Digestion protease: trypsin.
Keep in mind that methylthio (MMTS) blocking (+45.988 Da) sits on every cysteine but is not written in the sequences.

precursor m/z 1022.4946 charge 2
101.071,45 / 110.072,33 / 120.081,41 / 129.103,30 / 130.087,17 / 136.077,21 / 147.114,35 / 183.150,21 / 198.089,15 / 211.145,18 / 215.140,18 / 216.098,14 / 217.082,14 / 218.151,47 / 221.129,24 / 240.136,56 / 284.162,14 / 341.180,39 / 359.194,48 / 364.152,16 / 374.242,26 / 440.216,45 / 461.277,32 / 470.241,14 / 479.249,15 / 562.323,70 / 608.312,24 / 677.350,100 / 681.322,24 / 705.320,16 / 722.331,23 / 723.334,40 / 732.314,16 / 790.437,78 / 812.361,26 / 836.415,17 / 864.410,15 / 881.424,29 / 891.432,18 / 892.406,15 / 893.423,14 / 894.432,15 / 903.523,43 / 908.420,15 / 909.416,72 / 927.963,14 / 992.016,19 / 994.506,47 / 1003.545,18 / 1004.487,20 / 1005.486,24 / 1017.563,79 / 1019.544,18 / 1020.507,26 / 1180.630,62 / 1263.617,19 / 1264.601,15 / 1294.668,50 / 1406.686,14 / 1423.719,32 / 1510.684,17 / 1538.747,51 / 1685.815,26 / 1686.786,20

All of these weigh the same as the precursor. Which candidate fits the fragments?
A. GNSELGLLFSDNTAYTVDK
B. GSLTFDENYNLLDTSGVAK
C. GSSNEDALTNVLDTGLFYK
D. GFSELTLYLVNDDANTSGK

B - GSLTFDENYNLLDTSGVAK. Counting the matched b and y ions gives 1 for A, 15 for B, 1 for C and 2 for D.

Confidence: 0.99
Assignments: y(1) 147.114, y(2) 218.151, y(4) 374.242, y(5) 461.277, y(6) 562.323, y(7) 677.350, y(8) 790.437, y(9) 903.523, y(10) 1017.563, y(11) 1180.630, y(12) 1294.668, y(13) 1423.719, y(14) 1538.747, y(15) 1685.815, b(4) 359.194, y(1)-18 129.103, y(1)-17 130.087, y(13)-17 1406.686, b(3)-18 240.136, internal-LT 215.140, internal-DT 217.082, internal-TFD 364.152, imm F 120.081, imm Y 136.077